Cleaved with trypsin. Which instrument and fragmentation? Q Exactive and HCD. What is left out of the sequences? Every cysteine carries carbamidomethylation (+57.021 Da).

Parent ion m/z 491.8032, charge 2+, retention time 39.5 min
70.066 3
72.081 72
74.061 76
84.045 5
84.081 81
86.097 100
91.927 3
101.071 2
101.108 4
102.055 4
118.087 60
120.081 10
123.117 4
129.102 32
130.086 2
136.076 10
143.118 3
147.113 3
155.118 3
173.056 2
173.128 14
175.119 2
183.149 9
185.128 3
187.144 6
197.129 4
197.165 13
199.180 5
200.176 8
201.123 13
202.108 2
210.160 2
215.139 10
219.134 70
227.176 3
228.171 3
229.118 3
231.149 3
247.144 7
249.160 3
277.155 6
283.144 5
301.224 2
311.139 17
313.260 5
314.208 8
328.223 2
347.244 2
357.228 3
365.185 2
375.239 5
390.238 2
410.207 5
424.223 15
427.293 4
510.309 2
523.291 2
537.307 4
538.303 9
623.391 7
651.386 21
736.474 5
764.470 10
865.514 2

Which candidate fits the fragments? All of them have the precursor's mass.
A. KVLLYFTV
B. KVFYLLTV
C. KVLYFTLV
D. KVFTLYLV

KVFYLLTV, listed as B. Matched b and y ions stand at 5 for A, 8 for B, 4 for C and 4 for D.

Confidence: 99%
Assigned peaks: 118.087 -> y1, 219.134 -> y2, 228.171 -> b2, 375.239 -> b3, 538.303 -> b4, 651.386 -> b5, 764.470 -> b6, 865.514 -> b7, 201.123 -> y2-H2O, 314.208 -> y3-H2O, 427.293 -> y4-H2O, 210.160 -> b2-H2O, 357.228 -> b3-H2O, 101.108 -> a1, 200.176 -> a2, 347.244 -> a3, 510.309 -> a4, 623.391 -> a5, 736.474 -> a6, 187.144 -> int. LT-CO, 197.129 -> int. LT-H2O, 199.180 -> int. LL-CO, 215.139 -> int. LT, 227.176 -> int. LL, 247.144 -> int. VF, 249.160 -> int. YL-CO, 277.155 -> int. YL, 283.144 -> int. FY-CO, 311.139 -> int. FY, 328.223 -> int. LLT, 390.238 -> int. YLL, 410.207 -> int. VFY, 424.223 -> int. FYL, 523.291 -> int. VFYL, 537.307 -> int. FYLL, 72.081 -> immonium V, 74.061 -> immonium T, 84.081 -> immonium K-NH3, 86.097 -> immonium L/I, 120.081 -> immonium F, 136.076 -> immonium Y